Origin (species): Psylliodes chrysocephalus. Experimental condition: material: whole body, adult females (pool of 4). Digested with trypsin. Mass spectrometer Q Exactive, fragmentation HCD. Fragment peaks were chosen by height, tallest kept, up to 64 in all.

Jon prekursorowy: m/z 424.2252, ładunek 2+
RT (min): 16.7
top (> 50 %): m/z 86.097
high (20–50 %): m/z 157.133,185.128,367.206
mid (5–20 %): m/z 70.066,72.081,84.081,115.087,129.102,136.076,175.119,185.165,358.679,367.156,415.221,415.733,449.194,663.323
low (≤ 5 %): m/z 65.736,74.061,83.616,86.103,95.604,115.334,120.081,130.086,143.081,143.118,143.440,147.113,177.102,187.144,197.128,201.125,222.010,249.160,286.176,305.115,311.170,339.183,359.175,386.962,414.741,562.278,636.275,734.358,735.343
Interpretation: IATLC[Carbamidomethyl]NR
Posterior probability: 98%
Formula: C34H62N12O11S
Source protein: Sodium/potassium-transporting ATPase subunit alpha (PSYICH_LOCUS10938, A0A9P0GD64)
Protein's organism: Psylliodes chrysocephalus
Precursor neutral mass: 846.436 Da
Order taken from the database: C5-N6
Assignments: 86.097 L/I immonium, 157.133 a2, 185.128 b2, 663.323 y5, 449.194 y3, 358.679 y6-H2O++, 175.119 y1, 415.221 prec-H2O++, 562.278 y4, 734.358 y6, 286.176 b3, 359.175 y6-NH3++, 74.061 T immonium